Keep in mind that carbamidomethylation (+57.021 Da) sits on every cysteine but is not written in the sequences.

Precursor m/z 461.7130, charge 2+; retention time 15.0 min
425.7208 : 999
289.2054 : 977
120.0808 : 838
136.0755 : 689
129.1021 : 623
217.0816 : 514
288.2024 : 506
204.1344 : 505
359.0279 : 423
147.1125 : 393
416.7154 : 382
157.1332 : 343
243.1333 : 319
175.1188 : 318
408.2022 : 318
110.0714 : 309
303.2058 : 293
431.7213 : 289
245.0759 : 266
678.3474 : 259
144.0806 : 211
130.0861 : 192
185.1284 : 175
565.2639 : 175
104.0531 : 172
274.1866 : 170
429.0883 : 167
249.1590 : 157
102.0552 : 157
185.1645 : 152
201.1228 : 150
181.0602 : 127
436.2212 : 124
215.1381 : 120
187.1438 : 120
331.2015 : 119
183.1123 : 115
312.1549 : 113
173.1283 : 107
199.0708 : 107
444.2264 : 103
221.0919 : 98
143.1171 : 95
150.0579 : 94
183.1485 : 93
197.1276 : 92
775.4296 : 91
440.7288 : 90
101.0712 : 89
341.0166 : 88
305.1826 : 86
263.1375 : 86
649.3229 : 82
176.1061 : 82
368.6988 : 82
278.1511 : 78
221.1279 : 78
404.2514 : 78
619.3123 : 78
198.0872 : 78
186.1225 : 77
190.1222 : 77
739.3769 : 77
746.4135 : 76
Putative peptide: DELESAMK [90%]
Theoretical neutral mass: 921.4113 Da | Error: +0.1 ppm | Cleavages seen: 5 of 7
Peak labels:
425.7208 : 999 ?
289.2054 : 977 ?
120.0808 : 838 ?
136.0755 : 689 ?
129.1021 : 623 y(1)-H2O
217.0816 : 514 a(2)
288.2024 : 506 ?
204.1344 : 505 ?
359.0279 : 423 ?
147.1125 : 393 y(1)
416.7154 : 382 ?
157.1332 : 343 ?
243.1333 : 319 ?
175.1188 : 318 ?
408.2022 : 318 ?
110.0714 : 309 ?
303.2058 : 293 ?
431.7213 : 289 ?
245.0759 : 266 b(2)
678.3474 : 259 y(6)
144.0806 : 211 ?
130.0861 : 192 y(1)-NH3
185.1284 : 175 ?
565.2639 : 175 y(5)
104.0531 : 172 imm M
274.1866 : 170 ?
429.0883 : 167 ?
249.1590 : 157 ?
102.0552 : 157 imm E
185.1645 : 152 ?
201.1228 : 150 ?
181.0602 : 127 ?
436.2212 : 124 y(4)
215.1381 : 120 ?
187.1438 : 120 ?
331.2015 : 119 ?
183.1123 : 115 ?
312.1549 : 113 ?
173.1283 : 107 ?
199.0708 : 107 ?
444.2264 : 103 ?
221.0919 : 98 ?
143.1171 : 95 ?
150.0579 : 94 ?
183.1485 : 93 ?
197.1276 : 92 ?
775.4296 : 91 ?
440.7288 : 90 ?
101.0712 : 89 ?
341.0166 : 88 ?
305.1826 : 86 ?
263.1375 : 86 ?
649.3229 : 82 ?
176.1061 : 82 ?
368.6988 : 82 ?
278.1511 : 78 y(2)
221.1279 : 78 ?
404.2514 : 78 ?
619.3123 : 78 ?
198.0872 : 78 ?
186.1225 : 77 ?
190.1222 : 77 ?
739.3769 : 77 ?
746.4135 : 76 ?

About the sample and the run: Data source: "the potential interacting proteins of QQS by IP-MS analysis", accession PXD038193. Source organism: Arabidopsis thaliana. Conditions of this sample: material: anthers; time: flower stage 12-15; genotype: QQS overexpression (35S:QQS-GFP); extract: anti-GFP immunoprecipitation. The enzyme used for digestion was trypsin. Tandem mass spectra were obtained on LTQ by means of HCD fragmentation.